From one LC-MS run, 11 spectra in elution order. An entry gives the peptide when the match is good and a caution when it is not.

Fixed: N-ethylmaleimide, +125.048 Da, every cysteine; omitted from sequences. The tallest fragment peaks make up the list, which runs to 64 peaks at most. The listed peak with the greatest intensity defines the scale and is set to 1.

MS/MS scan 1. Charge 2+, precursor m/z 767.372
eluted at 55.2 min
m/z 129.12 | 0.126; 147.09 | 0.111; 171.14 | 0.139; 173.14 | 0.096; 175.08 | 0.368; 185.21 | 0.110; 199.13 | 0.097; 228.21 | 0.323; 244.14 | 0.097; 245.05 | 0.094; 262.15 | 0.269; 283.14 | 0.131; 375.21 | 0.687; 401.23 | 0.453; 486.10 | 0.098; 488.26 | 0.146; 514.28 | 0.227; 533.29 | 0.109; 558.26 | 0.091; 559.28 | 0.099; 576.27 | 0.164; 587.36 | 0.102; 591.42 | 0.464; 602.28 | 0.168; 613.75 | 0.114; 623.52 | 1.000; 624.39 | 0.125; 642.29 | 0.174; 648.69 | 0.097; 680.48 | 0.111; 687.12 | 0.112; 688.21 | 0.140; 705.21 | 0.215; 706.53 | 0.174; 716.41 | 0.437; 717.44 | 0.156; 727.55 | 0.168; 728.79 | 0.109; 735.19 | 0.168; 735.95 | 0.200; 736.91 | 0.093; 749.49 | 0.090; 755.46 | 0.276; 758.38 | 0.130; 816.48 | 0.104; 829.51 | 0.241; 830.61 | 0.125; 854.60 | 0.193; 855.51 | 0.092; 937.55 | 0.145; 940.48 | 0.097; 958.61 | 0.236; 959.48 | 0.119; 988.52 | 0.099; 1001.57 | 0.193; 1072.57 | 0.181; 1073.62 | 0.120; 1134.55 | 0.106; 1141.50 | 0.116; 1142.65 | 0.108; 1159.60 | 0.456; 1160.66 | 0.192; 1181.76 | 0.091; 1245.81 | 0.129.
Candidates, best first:
  (+26)-SGGM(ox)SNELNNIISR: moderate
Fragment assignments:
| m/z | ion |
|---|---|
| 171.14 | b2 |
| 175.08 | y1 |
| 228.21 | b3 |
| 244.14 | y2-H2O |
| 262.15 | y2 |
| 375.21 | y3 |
| 488.26 | y4 |
| 558.26 | b6-H2O |
| 559.28 | b6-NH3 |
| 576.27 | b6 |
| 602.28 | y5 |
| 688.21 | b7-NH3 |
| 705.21 | b7 |
| 716.41 | y6 |
| 717.44 | y6 iso1 |
| 758.38 | prec-H2O++ |
| 829.51 | y7 |
| 830.61 | y7 iso1 |
| 940.48 | y8-H2O |
| 958.61 | y8 |
| 959.48 | y8 iso1 |
| 1072.57 | y9 |
| 1073.62 | y9 iso1 |
| 1141.50 | b11-H2O |
| 1159.60 | y10 |
| 1160.66 | y10 iso1 |

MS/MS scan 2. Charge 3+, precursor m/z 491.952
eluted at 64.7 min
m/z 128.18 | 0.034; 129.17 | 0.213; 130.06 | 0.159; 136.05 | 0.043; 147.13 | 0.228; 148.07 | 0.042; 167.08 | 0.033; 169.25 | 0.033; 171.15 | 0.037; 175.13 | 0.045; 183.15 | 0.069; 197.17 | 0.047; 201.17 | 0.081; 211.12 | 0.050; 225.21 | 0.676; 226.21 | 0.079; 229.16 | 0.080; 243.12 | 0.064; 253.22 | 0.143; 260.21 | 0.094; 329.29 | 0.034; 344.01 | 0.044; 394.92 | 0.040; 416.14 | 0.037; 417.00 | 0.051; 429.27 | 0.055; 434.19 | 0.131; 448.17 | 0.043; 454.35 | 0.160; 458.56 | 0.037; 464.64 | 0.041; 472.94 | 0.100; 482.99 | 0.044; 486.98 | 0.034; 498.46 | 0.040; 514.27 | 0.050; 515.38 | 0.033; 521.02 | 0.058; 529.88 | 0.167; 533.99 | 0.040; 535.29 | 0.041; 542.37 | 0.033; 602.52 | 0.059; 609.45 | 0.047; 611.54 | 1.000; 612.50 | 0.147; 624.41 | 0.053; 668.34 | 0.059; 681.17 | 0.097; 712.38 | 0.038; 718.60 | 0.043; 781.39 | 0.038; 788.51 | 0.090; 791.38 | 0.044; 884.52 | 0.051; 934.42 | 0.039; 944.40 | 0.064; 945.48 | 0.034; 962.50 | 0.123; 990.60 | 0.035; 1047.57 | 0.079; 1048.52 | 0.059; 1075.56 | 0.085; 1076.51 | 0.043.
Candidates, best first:
  (+26)-LLYNRPGTVSSLK: strong
Fragment assignments:
| m/z | ion |
|---|---|
| 129.17 | y1-H2O |
| 136.05 | Y immonium |
| 147.13 | y1 |
| 225.21 | a2 |
| 253.22 | b2 |
| 260.21 | y2 |
| 329.29 | y3-H2O |
| 394.92 | y8++ |
| 434.19 | y4 |
| 472.94 | y9++ |
| 529.88 | y10++ |
| 611.54 | y11++ |
| 788.51 | y8 |

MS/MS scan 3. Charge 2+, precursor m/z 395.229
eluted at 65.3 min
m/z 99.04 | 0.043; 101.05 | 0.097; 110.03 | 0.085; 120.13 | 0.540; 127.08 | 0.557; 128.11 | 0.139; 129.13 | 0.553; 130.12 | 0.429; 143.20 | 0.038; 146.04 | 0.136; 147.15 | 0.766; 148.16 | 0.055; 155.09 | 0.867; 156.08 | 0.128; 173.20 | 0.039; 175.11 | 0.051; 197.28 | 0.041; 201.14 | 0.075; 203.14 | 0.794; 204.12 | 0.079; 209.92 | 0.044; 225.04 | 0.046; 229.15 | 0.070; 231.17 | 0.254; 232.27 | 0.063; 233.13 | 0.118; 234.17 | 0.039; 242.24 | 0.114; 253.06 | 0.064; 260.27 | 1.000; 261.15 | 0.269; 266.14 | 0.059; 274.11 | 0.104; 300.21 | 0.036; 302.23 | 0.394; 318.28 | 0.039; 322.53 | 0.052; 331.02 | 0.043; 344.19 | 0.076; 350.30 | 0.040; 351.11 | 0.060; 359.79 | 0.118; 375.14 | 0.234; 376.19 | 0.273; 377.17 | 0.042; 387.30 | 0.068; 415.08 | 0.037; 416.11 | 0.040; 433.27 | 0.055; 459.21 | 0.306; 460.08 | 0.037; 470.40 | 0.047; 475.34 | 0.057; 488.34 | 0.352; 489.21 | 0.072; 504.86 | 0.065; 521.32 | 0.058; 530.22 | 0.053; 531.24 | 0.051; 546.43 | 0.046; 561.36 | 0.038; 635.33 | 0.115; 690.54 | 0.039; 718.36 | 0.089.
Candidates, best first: no confident match

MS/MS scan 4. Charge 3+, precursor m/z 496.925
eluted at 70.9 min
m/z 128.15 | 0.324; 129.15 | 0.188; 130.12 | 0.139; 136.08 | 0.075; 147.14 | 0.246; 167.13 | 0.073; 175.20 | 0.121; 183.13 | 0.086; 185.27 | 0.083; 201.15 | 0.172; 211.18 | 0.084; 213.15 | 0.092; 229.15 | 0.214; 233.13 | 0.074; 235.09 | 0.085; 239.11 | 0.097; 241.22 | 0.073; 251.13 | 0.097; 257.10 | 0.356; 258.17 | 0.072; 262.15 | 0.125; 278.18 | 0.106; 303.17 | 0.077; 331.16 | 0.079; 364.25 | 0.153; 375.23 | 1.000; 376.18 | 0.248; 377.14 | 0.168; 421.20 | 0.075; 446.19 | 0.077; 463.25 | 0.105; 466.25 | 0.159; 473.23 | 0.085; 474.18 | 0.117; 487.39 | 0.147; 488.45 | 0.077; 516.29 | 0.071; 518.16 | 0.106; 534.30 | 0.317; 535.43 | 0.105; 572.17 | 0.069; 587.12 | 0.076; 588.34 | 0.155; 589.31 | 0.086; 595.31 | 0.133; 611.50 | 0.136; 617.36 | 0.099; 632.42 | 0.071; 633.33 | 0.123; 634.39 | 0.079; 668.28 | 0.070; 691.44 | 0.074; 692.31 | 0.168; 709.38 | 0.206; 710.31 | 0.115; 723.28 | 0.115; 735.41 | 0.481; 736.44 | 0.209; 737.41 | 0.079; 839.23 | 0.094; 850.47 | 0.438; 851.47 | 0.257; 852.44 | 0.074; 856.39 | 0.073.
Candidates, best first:
  (ac)-AHLVAVFNEYQR: strong
Fragment assignments:
| m/z | ion |
|---|---|
| 136.08 | Y immonium |
| 175.20 | y1 |
| 233.13 | b2-H2O |
| 251.13 | b2 |
| 303.17 | y2 |
| 364.25 | b3 |
| 463.25 | b4 |
| 466.25 | y3 |
| 516.29 | b5-H2O |
| 534.30 | b5 |
| 535.43 | b5 iso1 |
| 595.31 | y4 |
| 633.33 | b6 |
| 692.31 | y5-NH3 |
| 709.38 | y5 |
| 710.31 | y5 iso1 |
| 856.39 | y6 |

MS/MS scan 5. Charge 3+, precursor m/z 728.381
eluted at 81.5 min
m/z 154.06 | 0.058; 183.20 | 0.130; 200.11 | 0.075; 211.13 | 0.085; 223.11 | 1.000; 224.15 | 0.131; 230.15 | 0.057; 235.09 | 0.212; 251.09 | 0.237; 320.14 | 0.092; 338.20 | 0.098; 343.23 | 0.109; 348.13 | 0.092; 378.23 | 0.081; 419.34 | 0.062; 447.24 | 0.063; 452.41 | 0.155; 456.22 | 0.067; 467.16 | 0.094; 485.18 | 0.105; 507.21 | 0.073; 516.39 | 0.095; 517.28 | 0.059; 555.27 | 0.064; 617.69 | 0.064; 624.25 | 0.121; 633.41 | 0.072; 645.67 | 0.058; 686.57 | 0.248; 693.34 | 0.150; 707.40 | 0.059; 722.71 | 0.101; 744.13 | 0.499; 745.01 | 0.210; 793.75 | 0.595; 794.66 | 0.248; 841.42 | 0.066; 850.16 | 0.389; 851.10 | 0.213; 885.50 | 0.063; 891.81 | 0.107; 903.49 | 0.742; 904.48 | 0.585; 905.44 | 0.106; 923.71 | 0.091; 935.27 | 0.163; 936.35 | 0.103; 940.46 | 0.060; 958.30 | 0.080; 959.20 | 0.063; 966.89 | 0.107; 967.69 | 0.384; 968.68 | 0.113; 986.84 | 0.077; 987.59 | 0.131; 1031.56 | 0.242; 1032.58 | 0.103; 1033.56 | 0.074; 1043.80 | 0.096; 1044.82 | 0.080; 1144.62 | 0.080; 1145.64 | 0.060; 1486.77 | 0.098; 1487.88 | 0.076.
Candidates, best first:
  SYSM(ox)IVN(deam)NLLKPISVEGSSK: moderate
  SYSM(ox)IVNN(deam)LLKPISVEGSSK: very weak
These differ only in where the modification sits.
Fragment assignments under the best match:
| m/z | ion |
|---|---|
| 223.11 | a2 |
| 251.09 | b2 |
| 320.14 | b3-H2O |
| 338.20 | b3 |
| 378.23 | y4 |
| 467.16 | b4-H2O |
| 485.18 | b4 |
| 507.21 | y5 |
| 516.39 | y10++ |
| 686.57 | y13++ |
| 693.34 | y7 |
| 722.71 | prec-H2O+++ |
| 744.13 | y14++ |
| 793.75 | y15++ |
| 850.16 | y16++ |
| 885.50 | y9-H2O |
| 903.49 | y9 |
| 923.71 | y17++ |
| 1031.56 | y10 |
| 1032.58 | y10 iso1 |
| 1144.62 | y11 |
| 1145.64 | y11 iso1 |
| 1486.77 | y14 |
| 1487.88 | y14 iso1 |

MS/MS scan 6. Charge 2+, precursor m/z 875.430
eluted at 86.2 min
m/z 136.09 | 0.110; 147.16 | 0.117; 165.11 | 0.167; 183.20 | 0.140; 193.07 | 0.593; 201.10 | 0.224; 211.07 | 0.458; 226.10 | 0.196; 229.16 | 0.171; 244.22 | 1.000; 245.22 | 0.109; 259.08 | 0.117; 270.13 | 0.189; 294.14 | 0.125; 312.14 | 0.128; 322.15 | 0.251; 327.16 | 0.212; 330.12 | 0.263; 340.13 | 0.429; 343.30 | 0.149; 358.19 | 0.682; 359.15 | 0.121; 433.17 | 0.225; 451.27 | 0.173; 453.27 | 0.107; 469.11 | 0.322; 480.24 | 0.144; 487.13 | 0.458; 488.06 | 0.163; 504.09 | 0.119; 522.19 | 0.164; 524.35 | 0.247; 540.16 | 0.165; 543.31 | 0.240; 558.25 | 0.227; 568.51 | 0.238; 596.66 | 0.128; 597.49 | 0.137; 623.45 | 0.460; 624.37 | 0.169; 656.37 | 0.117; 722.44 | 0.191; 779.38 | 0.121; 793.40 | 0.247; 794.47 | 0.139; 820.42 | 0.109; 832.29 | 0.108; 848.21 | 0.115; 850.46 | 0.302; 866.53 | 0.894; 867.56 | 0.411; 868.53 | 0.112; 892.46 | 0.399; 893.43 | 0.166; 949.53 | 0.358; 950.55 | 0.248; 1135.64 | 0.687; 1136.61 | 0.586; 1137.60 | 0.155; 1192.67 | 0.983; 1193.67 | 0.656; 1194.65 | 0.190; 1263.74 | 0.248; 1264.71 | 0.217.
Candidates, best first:
  (ac)-EGEEAGPGDPLLEAVPK: moderate
Fragment assignments:
| m/z | ion |
|---|---|
| 147.16 | y1 |
| 201.10 | a2 |
| 211.07 | b2-H2O |
| 226.10 | y2-H2O |
| 229.16 | b2 |
| 244.22 | y2 |
| 330.12 | a3 |
| 340.13 | b3-H2O |
| 343.30 | y3 |
| 358.19 | b3 |
| 359.15 | b3 iso1 |
| 469.11 | b4-H2O |
| 487.13 | b4 |
| 488.06 | b4 iso1 |
| 540.16 | b5-H2O |
| 543.31 | y5 |
| 558.25 | b5 |
| 568.51 | y11++ |
| 656.37 | y6 |
| 1135.64 | y11 |
| 1136.61 | y11 iso1 |
| 1192.67 | y12 |
| 1193.67 | y12 iso1 |
| 1263.74 | y13 |
| 1264.71 | y13 iso1 |

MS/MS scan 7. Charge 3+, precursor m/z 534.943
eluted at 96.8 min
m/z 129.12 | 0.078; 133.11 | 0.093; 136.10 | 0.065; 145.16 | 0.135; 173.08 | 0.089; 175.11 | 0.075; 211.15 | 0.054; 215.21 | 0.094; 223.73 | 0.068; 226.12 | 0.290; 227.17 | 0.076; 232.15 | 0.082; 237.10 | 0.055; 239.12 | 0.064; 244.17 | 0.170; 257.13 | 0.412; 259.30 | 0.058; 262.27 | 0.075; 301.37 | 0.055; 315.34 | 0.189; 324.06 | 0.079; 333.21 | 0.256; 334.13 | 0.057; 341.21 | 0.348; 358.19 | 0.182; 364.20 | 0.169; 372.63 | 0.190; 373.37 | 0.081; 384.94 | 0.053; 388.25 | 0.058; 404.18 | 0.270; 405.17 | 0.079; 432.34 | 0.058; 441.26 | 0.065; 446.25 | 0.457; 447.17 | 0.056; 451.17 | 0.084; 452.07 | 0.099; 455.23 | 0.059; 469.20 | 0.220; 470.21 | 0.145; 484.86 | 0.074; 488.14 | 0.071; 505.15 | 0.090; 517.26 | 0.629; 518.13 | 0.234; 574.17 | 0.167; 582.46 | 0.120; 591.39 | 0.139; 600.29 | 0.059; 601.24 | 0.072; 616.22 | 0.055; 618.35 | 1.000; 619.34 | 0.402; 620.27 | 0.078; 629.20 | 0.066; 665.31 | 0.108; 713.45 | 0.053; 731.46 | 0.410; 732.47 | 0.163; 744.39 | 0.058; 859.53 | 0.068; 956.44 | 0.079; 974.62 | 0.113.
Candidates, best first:
  (ac)-VDFPQDQLTALTGR: strong
Fragment assignments:
| m/z | ion |
|---|---|
| 175.11 | y1 |
| 223.73 | y4++ |
| 232.15 | y2 |
| 239.12 | b2-H2O |
| 257.13 | b2 |
| 259.30 | y5++ |
| 333.21 | y3 |
| 372.63 | b6++ |
| 404.18 | b3 |
| 405.17 | b3 iso1 |
| 446.25 | y4 |
| 447.17 | y4 iso1 |
| 517.26 | y5 |
| 518.13 | y5 iso1 |
| 591.39 | y11-H2O++ |
| 618.35 | y6 |
| 619.34 | y6 iso1 |
| 629.20 | b5 |
| 665.31 | y12-NH3++ or y12-H2O++ |
| 713.45 | y7-H2O |
| 731.46 | y7 or y13++ |
| 744.39 | b6 |
| 859.53 | y8 |
| 974.62 | y9 |

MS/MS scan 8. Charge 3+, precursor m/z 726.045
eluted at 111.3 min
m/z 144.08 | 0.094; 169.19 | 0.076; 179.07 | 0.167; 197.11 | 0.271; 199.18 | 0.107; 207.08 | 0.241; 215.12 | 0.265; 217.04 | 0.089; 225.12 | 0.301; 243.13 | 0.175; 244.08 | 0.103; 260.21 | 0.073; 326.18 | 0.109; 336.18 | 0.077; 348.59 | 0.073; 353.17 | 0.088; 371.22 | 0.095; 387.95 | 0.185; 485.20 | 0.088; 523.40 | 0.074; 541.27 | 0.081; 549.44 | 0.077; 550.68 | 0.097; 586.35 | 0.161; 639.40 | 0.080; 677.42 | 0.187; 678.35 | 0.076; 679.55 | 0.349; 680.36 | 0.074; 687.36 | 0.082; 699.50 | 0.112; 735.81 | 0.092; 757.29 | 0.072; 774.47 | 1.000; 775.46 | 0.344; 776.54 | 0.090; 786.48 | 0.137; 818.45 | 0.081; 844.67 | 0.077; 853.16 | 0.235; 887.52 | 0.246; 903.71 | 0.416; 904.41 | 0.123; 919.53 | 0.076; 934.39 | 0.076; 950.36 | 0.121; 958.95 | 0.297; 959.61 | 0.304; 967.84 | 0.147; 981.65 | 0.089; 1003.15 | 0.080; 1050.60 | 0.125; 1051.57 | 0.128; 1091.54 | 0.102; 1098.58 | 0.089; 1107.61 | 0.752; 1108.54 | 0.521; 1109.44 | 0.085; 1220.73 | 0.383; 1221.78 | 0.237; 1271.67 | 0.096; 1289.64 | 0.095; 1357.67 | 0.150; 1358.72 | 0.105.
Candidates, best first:
  (ac)-EAQTSFLHLGYLPNQLFR: weak
Fragment assignments:
| m/z | ion |
|---|---|
| 144.08 | a1 |
| 215.12 | a2 |
| 225.12 | b2-H2O |
| 243.13 | b2 |
| 353.17 | b3-H2O |
| 371.22 | b3 |
| 387.95 | y6++ |
| 541.27 | b5-H2O |
| 677.42 | y5 |
| 679.55 | y11++ |
| 735.81 | y12++ |
| 757.29 | y6-NH3 |
| 774.47 | y6 |
| 775.46 | y6 iso1 |
| 853.16 | y14++ |
| 887.52 | y7 |
| 903.71 | y15++ |
| 967.84 | y16++ |
| 1003.15 | y17++ |
| 1050.60 | y8 |
| 1051.57 | b9-H2O |
| 1107.61 | y9 |
| 1108.54 | y9 iso1 |
| 1220.73 | y10 |
| 1221.78 | y10 iso1 |
| 1271.67 | b11-H2O |
| 1289.64 | b11 |
| 1357.67 | y11 |
| 1358.72 | y11 iso1 |

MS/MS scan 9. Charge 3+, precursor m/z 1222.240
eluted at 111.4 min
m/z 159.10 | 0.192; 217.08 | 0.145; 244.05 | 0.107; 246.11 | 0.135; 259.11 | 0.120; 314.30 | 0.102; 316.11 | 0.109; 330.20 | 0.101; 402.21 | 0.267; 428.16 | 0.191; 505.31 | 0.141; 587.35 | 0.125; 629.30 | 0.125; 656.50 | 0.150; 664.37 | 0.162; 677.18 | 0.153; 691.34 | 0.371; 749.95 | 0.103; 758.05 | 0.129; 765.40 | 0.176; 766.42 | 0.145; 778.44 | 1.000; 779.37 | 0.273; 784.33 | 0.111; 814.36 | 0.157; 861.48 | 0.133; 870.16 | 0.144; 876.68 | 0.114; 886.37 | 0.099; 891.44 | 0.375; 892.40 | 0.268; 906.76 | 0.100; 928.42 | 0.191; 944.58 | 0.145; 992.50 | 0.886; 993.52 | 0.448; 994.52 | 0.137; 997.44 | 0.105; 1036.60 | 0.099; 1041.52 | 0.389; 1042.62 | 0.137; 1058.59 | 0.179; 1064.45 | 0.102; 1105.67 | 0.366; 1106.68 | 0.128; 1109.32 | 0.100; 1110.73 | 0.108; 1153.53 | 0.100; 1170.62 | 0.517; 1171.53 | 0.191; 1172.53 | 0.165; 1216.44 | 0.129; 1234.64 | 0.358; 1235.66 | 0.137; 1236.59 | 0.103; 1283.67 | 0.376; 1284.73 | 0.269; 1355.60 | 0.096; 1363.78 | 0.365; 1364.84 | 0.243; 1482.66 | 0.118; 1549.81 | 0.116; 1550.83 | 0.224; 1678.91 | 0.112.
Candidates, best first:
  GLIDHQTYLELSEQECEWEEITISSSDGVVK isolated at M+2: very strong
Fragment assignments:
| m/z | ion |
|---|---|
| 159.10 | W immonium |
| 246.11 | y2 |
| 259.11 | y5++ |
| 402.21 | y4 |
| 587.35 | y6-NH3 |
| 664.37 | b6 |
| 691.34 | y7 |
| 765.40 | b7 |
| 778.44 | y8 |
| 779.37 | y8 iso1 |
| 814.36 | b14++ |
| 870.16 | b15-H2O++ |
| 891.44 | y9 |
| 892.40 | y9 iso1 |
| 928.42 | b8 |
| 992.50 | y10 |
| 993.52 | y10 iso1 |
| 1041.52 | b9 |
| 1042.62 | b9 iso1 |
| 1105.67 | y11 |
| 1106.68 | y11 iso1 |
| 1153.53 | b10-NH3 |
| 1170.62 | b10 |
| 1171.53 | b10 iso1 |
| 1234.64 | y12 |
| 1235.66 | y12 iso1 |
| 1283.67 | b11 |
| 1284.73 | b11 iso1 |
| 1363.78 | y13 |
| 1364.84 | y13 iso1 |
| 1482.66 | b13-NH3 |
| 1549.81 | y14 |
| 1678.91 | y15 |

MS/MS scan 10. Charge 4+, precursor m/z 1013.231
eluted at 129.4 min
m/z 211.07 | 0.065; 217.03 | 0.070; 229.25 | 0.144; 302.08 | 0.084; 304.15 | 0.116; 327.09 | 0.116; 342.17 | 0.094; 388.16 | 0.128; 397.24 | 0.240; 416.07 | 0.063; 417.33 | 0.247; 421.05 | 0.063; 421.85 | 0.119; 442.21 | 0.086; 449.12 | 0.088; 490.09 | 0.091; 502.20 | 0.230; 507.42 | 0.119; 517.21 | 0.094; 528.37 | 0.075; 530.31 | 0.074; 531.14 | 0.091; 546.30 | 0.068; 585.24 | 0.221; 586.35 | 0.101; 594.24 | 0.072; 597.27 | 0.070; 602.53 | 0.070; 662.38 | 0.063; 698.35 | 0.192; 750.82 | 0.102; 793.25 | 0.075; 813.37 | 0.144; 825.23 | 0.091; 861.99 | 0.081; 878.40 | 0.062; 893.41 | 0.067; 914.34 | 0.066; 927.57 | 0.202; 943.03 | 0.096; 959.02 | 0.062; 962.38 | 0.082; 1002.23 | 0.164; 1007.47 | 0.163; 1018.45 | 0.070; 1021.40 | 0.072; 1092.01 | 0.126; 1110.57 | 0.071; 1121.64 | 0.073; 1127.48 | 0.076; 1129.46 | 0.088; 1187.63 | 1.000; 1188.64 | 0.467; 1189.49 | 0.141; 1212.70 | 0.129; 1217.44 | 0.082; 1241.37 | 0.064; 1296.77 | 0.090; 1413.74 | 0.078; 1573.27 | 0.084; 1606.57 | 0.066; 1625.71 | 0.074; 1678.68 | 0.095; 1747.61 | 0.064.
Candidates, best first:
  (ac)-TLSAISSSTDPTSYDGFGPFM(ox)PGFDIIPYNDLPALER: very weak
Fragment assignments:
| m/z | ion |
|---|---|
| 229.25 | a2 |
| 304.15 | y2 |
| 397.24 | b4-H2O |
| 417.33 | y3 |
| 528.37 | b5 |
| 585.24 | y5 |
| 586.35 | y5 iso1 |
| 594.24 | y10++ |
| 597.27 | b6-H2O |
| 698.35 | y6 |
| 813.37 | y7 |
| 927.57 | y8 |
| 1187.63 | y10 |
| 1188.64 | y10 iso1 |
| 1413.74 | y12 |
| 1625.71 | b16 |

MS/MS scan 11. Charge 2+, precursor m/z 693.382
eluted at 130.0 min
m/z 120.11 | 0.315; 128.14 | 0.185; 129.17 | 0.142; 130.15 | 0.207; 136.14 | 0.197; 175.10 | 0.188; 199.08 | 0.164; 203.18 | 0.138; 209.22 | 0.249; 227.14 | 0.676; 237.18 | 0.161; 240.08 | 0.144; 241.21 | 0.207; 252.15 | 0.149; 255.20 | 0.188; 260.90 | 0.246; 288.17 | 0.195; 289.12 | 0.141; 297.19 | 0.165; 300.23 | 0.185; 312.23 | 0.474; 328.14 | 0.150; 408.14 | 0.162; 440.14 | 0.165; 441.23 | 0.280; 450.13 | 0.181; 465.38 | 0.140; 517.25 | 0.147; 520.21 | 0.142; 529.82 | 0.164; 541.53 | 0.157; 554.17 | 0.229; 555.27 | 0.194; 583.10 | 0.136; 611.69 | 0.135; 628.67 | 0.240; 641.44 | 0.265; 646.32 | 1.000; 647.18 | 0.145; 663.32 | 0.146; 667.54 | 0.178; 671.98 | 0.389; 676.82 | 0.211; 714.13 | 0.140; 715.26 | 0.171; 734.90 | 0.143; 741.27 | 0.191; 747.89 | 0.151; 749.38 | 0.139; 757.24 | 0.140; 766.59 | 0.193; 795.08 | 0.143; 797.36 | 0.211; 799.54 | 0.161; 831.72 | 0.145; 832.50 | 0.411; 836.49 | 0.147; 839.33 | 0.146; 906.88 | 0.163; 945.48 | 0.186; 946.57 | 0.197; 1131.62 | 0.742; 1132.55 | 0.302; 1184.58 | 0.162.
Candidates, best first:
  (ac)-VLGELWPLFGGR: strong
Fragment assignments:
| m/z | ion |
|---|---|
| 120.11 | F immonium |
| 175.10 | y1 |
| 227.14 | a2 |
| 237.18 | b2-H2O |
| 255.20 | b2 |
| 289.12 | y3 |
| 312.23 | b3 |
| 441.23 | b4 |
| 554.17 | b5 |
| 646.32 | y6 |
| 647.18 | y6 iso1 |
| 832.50 | y7 |
| 945.48 | y8 |
| 1131.62 | y10 |
| 1132.55 | y10 iso1 |

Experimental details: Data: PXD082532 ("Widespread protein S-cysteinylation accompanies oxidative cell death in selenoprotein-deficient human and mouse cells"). Species in the dataset: Homo sapiens and Mus musculus. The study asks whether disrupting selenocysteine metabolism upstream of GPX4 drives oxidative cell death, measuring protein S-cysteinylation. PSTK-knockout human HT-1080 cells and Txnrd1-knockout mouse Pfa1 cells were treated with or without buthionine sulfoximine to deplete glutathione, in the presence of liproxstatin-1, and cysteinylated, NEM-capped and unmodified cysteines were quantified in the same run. In situ TCA precipitation, lysis with NEM thiol blocking, acetone re-precipitation, in-gel trypsin digestion; C18 nanoLC 130-min gradient, Orbitrap Fusion Lumos with FAIMS (-40/-55/-70 V), DDA with HCD and ion-trap MS2. Sample details: extract: in-gel tryptic digest. Protein cleavage by trypsin. Fragment spectra were generated by HCD and measured on Orbitrap Fusion Lumos. Fragment m/z values are accurate only to about 0.5.